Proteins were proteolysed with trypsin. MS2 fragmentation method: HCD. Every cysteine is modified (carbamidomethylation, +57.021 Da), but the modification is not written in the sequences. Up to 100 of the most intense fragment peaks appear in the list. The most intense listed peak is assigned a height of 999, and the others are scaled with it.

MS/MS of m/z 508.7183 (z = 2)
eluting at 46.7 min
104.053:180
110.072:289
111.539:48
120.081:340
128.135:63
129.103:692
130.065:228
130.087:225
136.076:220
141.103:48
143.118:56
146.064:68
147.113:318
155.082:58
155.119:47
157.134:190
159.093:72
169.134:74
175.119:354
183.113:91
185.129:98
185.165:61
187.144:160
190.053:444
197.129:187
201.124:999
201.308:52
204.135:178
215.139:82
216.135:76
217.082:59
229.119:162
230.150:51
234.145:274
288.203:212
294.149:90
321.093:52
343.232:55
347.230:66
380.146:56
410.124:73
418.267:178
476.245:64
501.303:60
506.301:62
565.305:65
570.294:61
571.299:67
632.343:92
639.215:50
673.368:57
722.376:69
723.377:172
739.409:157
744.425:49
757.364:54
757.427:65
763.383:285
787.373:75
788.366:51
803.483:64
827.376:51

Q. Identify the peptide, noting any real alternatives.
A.
1. (ac)-M(ox)MMM(ox)ALSK (prob. 0.85)
2. (ac)-M(ox)MM(ox)MALSK (prob. 0.10)

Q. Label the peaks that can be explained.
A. 201.124 is y4-NH3^2; 129.103 is y1-H2O; 190.053 is b1; 147.113 is y1; 763.383 is y7-CH4SO; 234.145 is y2; 130.087 is y1-NH3; 104.053 is imm M; 418.267 is y4; 632.343 is y6-CH4SO; 216.135 is y2-H2O; 410.124 is int MMM(ox); 347.230 is y3; 565.305 is y5; 501.303 is y5-CH4SO; 321.093 is b2; 827.376 is y7

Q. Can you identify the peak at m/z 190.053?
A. That's b1 at m/z 190.053, in other words the first residue (M), charge 1+.

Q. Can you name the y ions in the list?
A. y1, y2, y3, y4, y5 and y7.